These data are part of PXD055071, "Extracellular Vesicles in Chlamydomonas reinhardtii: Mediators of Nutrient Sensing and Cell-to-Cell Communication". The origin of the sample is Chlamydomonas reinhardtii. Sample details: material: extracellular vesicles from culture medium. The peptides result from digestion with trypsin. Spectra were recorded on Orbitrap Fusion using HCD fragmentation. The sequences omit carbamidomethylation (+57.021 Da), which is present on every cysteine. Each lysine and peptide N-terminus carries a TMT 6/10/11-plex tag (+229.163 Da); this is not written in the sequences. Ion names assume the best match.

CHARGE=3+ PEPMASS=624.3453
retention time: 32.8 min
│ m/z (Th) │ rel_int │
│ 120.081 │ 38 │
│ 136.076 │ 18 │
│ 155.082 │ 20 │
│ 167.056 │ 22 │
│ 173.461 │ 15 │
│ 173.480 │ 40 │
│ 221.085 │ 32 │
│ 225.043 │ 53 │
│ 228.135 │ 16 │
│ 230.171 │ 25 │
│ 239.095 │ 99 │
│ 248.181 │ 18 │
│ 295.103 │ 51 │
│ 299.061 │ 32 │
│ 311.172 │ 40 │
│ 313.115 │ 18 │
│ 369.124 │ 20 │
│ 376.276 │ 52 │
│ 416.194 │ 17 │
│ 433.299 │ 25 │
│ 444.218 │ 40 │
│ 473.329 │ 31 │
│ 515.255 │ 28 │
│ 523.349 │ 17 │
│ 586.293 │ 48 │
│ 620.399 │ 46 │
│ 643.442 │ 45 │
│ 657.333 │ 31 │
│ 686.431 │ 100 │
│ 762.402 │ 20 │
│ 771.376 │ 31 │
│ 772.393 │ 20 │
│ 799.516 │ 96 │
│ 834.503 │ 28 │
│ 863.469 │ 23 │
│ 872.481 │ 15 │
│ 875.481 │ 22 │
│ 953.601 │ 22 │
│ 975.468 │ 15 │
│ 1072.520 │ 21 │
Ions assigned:
120.081 immonium F
230.171 intact tag
311.172 internal-AAAP
416.194 internal-PGFN
444.218 y4+
515.255 y5+
586.293 y6+
657.333 y7+
686.431 b4+
771.376 y8+
799.516 b5+
975.468 y10+
1072.520 y11+
Candidate: LLTELPGFNAAAPGDR - 0.99
Modifications: only the fixed ones; Chemical formula: C81[13C]4H136N21[15N]O25; Theoretical neutral mass: 1870.0152 Da; Error: -0.6 ppm; Explained intensity: 39%; Bond coverage: 8 of 15; Observed mass: 1870.014 Da; Residues whose order the peaks leave open: L1-E4, G7-F8, P13-R16